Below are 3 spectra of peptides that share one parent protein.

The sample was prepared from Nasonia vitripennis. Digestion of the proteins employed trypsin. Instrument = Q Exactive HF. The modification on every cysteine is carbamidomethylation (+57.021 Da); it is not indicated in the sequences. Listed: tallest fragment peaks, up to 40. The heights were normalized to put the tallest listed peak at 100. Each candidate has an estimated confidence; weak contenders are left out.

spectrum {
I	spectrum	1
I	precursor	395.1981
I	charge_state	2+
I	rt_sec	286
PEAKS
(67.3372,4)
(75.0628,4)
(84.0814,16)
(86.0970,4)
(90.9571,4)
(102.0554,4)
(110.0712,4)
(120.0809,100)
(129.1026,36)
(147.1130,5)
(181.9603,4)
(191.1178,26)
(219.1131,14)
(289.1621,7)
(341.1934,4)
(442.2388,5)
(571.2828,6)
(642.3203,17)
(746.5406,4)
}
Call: FAETHGK
Reliability: 0.99
Other possibilities: none found
Assigned peaks: {"147.1130": "y1+", "341.1934": "y3+", "442.2388": "y4+", "571.2828": "y5+", "642.3203": "y6+", "219.1131": "b2+", "129.1026": "y1-H2O+", "191.1178": "a2+", "84.0814": "immonium K-NH3", "102.0554": "immonium E", "110.0712": "immonium H", "120.0809": "immonium F"}

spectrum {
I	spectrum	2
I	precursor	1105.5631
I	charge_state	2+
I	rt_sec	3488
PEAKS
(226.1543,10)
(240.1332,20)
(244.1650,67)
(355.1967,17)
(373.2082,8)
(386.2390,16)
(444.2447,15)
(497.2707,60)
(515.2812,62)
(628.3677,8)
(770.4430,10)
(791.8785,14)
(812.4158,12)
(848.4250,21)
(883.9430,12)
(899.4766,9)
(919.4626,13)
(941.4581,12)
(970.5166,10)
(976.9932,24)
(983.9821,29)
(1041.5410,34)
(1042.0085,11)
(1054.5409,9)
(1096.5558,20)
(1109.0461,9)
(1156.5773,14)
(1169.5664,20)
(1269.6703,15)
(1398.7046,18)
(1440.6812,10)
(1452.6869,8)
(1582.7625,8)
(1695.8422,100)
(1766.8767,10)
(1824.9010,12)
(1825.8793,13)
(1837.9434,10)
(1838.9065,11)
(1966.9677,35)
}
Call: KEKEPAEELDAAEAALAAEPK
Reliability: 0.99
Other possibilities: none found
Assigned peaks: {"244.1650": "y2+", "373.2082": "y3+", "444.2447": "y4+", "628.3677": "y6+", "770.4430": "y8+", "899.4766": "y9+", "970.5166": "y10+", "1156.5773": "y12+", "1269.6703": "y13+", "1398.7046": "y14+", "1824.9010": "y18+", "976.9932": "y19++", "386.2390": "b3+", "515.2812": "b4+", "812.4158": "b7+", "941.4581": "b8+", "1054.5409": "b9+", "1169.5664": "b10+", "1440.6812": "b13+", "1582.7625": "b15+", "791.8785": "b15++", "1695.8422": "b16+", "848.4250": "b16++", "1766.8767": "b17+", "883.9430": "b17++", "919.4626": "b18++", "1966.9677": "b19+", "983.9821": "b19++", "226.1543": "y2-H2O+", "355.1967": "y3-H2O+", "240.1332": "b2-H2O+", "497.2707": "b4-H2O+", "1096.5558": "prec-H2O++"}

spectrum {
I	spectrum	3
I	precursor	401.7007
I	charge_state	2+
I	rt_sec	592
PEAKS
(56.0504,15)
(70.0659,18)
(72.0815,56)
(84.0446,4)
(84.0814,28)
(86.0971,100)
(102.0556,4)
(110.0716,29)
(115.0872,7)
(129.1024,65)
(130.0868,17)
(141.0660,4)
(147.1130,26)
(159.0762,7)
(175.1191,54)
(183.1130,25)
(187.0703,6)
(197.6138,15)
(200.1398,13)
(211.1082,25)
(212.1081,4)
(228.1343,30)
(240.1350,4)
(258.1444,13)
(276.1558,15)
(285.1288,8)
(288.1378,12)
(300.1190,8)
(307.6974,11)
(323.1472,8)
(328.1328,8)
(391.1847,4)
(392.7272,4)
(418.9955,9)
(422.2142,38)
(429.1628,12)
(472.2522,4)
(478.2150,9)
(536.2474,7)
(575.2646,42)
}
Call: LNPSDEK
Reliability: 0.99
Other possibilities: none found
Assigned peaks: {"147.1130": "y1+", "276.1558": "y2+", "391.1847": "y3+", "478.2150": "y4+", "575.2646": "y5+", "288.1378": "y5++", "228.1343": "b2+", "129.1024": "y1-H2O+", "130.0868": "y1-NH3+", "258.1444": "y2-H2O+", "211.1082": "b2-NH3+", "200.1398": "a2+", "300.1190": "internal PSD", "429.1628": "internal PSDE", "70.0659": "immonium P", "84.0446": "immonium E-H2O", "84.0814": "immonium K-NH3", "86.0971": "immonium L/I", "102.0556": "immonium E"}

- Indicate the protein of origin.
  Elongation factor 1-gamma (103316711, A0A7M7H607).

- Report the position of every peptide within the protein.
  FAETHGK (218-224), KEKEPAEELDAAEAALAAEPK (245-265), LNPSDEK (391-397).

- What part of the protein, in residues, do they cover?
  Residues covered: 35; residues in the protein: 425; coverage: 8%.